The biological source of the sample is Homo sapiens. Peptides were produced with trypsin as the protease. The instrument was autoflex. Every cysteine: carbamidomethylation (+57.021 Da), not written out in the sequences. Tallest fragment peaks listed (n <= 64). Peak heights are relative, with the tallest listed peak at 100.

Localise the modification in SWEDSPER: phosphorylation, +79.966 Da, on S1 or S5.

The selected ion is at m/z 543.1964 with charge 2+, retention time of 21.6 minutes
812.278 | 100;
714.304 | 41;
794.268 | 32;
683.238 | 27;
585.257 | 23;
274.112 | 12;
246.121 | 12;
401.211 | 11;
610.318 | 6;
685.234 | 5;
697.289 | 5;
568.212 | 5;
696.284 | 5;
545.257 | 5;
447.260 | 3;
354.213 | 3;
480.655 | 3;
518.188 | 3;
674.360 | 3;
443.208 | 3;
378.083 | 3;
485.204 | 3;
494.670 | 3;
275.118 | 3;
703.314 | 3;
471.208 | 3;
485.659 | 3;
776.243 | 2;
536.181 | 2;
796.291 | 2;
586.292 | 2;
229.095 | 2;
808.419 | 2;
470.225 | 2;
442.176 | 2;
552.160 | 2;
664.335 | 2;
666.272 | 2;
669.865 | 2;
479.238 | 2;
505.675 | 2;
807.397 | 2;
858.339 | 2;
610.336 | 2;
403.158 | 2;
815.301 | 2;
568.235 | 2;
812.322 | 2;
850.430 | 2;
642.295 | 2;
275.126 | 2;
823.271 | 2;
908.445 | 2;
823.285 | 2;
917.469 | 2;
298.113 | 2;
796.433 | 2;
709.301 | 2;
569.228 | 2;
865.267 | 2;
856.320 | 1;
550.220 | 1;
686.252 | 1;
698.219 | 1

Answer: S5 (SWEDS(ph)PER). When tested against y4+ at 568.212, y5+ at 683.238 and y6+ at 812.278, the placement at S5 holds and the placement at S1 does not.

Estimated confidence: confident, 99%
Annotated peaks: y6+ (812.28) | y6-H3PO4+ (714.30) | y6-H2O+ (794.27) | y5+ (683.24) | y5-H3PO4+ (585.26) | a2+ (246.12) | y3+ (401.21) | y4+ (568.21) | b4+ (518.19) | b3+ (403.16)